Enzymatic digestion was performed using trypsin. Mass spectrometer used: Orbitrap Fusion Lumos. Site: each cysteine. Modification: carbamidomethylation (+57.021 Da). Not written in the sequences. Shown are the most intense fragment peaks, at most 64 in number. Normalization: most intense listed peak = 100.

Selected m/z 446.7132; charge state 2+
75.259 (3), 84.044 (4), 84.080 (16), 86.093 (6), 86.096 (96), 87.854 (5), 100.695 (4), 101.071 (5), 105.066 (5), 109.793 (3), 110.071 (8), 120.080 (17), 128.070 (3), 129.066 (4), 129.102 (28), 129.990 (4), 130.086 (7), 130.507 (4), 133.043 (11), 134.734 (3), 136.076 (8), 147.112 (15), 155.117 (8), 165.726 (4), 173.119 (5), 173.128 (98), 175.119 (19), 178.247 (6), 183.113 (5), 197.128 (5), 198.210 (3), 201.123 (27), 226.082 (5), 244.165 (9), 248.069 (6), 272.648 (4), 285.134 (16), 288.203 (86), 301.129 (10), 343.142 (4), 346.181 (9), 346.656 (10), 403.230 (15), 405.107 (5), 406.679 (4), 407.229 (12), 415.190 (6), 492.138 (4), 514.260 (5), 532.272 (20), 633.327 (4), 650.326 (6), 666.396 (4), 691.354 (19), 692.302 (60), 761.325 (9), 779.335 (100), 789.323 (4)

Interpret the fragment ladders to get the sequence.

Neutral precursor mass: 891.412 Da, from m/z 446.7132 at charge 2+.

The y ions, taken from the C-terminus, build up from water plus a proton (19.018):
y1 175.119: +156.101 = R
y2 288.203: +113.084 = L/I
y3 403.230: +115.027 = D
y4 532.272: +129.042 = E
y5 692.302: +160.030 = C(+57.02)
y6 779.335: +87.033 = S
MH+ - last y ion: 113.08 = L/I

Peptide: LSCEDLR | calculated mass: 891.412 Da. The masses do not tell L from I, so that choice is not read from the ladders.

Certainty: 99%
Peak assignments:
imm E-H2O	84.04
imm L/I	86.10
imm C(cam)	133.04
a2	173.13
y1	175.12
b2-H2O	183.11
b2	201.12
internal SC	248.07
y2	288.20
b3-H2O	343.14
y5++	346.66
y3	403.23
internal CED	405.11
internal SCED	492.14
y4-H2O	514.26
y4	532.27
y5	692.30
y6-H2O	761.33
y6	779.34